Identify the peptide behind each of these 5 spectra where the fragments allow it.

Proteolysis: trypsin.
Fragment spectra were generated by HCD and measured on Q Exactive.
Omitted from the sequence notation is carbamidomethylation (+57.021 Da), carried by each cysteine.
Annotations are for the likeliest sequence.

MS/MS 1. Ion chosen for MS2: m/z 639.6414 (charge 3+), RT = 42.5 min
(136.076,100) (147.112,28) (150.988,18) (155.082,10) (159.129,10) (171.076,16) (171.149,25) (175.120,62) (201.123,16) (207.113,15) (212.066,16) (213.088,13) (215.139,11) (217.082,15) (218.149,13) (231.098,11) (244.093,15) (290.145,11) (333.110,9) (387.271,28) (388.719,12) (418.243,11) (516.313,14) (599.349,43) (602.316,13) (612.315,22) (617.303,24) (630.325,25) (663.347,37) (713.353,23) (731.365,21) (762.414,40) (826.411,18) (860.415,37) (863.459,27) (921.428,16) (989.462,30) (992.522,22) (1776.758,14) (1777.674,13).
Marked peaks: 136.08 immonium Y, 175.12 y1, 213.09 internal TE-H2O, 231.10 internal TE, 387.27 y3, 516.31 y4, 599.35 y5-CH4SO, 612.32 b6-H2O, 630.33 b6, 663.35 y5, 713.35 b7-H2O, 731.37 b7, 762.41 y6-CH4SO, 826.41 y6, 860.42 b8, 863.46 y7-CH4SO, 989.46 b9
Call: VRDASTTEETYM(ox)EVIR isolated at M+1 [99%]
Observed mass: 1915.902 Da (M+1 peak)

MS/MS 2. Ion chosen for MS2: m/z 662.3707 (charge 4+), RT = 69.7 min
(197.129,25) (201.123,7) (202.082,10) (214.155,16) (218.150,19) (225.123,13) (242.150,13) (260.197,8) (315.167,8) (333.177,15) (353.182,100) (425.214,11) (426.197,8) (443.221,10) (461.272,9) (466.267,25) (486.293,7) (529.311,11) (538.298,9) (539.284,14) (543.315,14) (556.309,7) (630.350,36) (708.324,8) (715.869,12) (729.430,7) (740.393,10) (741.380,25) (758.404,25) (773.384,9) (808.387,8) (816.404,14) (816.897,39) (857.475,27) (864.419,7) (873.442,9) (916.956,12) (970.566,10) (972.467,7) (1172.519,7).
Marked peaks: 529.31 y4, 630.35 y5, 729.43 y6
Call: IPFLQSDKVDLILANM(ox)TVTPERK isolated at M+2 [55%]
Observed mass: 2645.454 Da (M+2 peak)

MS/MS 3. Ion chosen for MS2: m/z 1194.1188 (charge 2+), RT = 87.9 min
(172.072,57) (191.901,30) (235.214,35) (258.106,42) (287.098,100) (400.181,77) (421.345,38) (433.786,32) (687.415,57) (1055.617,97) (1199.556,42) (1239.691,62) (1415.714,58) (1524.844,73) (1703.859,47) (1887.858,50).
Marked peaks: 172.07 b2, 287.10 b3, 400.18 b4, 687.42 y6, 1055.62 y10, 1415.71 y13-NH3, 1524.84 y15-CH4SO, 1703.86 y16
Call: NGDIVALDGVEM(ox)TPATVLATLNR isolated at M+1 [90%]
Observed mass: 2386.223 Da (M+1 peak)

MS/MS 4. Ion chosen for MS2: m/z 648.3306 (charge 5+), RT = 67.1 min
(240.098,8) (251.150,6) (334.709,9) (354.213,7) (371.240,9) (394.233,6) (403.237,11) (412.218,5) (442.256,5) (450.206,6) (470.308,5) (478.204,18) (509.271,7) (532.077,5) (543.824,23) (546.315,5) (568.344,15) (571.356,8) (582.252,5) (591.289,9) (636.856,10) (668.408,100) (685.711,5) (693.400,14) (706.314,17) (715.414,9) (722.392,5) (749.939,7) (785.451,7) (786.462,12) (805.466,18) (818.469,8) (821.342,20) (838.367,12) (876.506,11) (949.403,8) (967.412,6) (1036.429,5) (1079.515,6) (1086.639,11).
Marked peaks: 240.10 b2-H2O, 251.15 internal HL, 334.71 y6++, 354.21 y3-NH3, 371.24 y3, 394.23 y7-H2O++, 403.24 y7++, 470.31 y4, 478.20 b4-H2O, 543.82 y10++, 571.36 y5, 591.29 b5-H2O, 636.86 y12++, 668.41 y6, 693.40 y13++, 706.31 b6-H2O, 749.94 y14++, 805.47 y7, 818.47 y15++, 821.34 b7-H2O, 876.51 y8, 949.40 b8-H2O, 967.41 b8, 1036.43 b9-H2O, 1086.64 y10
Call: EQTHLDDQSQEAFAHLLGEPIAHPTVPVR isolated at M+2 [90%]
Observed mass: 3236.617 Da (M+2 peak)

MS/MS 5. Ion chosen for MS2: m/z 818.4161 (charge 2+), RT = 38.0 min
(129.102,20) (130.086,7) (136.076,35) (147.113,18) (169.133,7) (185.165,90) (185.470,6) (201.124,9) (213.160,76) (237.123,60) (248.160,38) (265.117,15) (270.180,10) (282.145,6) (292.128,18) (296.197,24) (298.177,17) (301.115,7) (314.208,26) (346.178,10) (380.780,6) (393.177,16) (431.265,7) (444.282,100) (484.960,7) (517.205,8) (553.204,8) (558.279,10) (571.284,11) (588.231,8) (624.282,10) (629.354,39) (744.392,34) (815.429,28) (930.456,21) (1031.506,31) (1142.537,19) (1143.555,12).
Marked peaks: 129.10 y1-H2O, 130.09 y1-NH3, 136.08 immonium Y, 147.11 y1, 185.17 a2, 201.12 internal VT, 213.16 b2, 237.12 internal TY-CO, 248.16 y2, 265.12 internal TY, 292.13 internal YQ, 296.20 b3-H2O, 298.18 internal PVT, 301.12 internal N(deam)GQ, 314.21 b3, 393.18 internal TYQ, 444.28 y4, 571.28 y11-H2O++, 629.35 y6, 744.39 y7, 815.43 y8, 930.46 y9, 1031.51 y10, 1142.54 y11-NH3
Call: LVTYQTDAN(deam)GQPVTK [98%]
Observed mass: 1634.818 Da